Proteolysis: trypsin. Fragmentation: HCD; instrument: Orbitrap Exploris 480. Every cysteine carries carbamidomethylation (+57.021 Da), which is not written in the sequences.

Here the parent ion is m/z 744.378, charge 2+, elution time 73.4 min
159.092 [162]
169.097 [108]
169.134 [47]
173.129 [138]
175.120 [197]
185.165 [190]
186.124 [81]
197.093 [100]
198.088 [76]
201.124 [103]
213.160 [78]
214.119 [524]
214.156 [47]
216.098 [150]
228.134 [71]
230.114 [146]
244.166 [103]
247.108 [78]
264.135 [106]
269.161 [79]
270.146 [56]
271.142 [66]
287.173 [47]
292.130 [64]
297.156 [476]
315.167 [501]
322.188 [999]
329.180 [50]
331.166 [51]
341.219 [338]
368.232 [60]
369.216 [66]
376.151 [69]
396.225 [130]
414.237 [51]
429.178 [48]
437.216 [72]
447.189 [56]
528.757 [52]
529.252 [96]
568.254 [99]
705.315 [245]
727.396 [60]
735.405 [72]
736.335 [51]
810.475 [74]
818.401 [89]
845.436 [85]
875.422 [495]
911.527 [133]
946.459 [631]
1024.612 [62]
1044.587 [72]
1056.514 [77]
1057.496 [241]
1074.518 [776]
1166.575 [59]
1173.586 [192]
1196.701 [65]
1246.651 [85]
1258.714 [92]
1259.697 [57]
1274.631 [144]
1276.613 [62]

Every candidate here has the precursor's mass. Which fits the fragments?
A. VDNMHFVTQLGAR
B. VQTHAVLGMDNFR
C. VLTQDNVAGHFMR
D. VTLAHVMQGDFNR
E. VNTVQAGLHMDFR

E fits best. Matched b and y ion counts: 1 for A, 5 for B, 2 for C, 3 for D and 15 for E.

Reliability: high
Peak labels:
y1 +R: 175.120
y2 +F: 322.188
y3 +D: 437.216
y4 +M: 568.254
y5 +H: 705.315
y6 +L: 818.401
y7 +G: 875.422
y8 +A: 946.459
y9 +Q: 1074.518
y10 +V: 1173.586
y11 +T: 1274.631
b2 +VN: 214.119
b3 +T: 315.167
b4 +V: 414.237
b11: 1166.575
y9-H2O: 1056.514
y9-NH3: 1057.496
y9-H2O 2+: 528.757
y9-NH3 2+: 529.252
b2-NH3: 197.093
b3-H2O: 297.156
b4-H2O: 396.225
a2: 186.124
a3: 287.173
internal-TV-CO: 173.129
internal-NT-H2O: 198.088
internal-TV: 201.124
internal-NT: 216.098
internal-VQ: 228.134
internal-TVQ: 329.180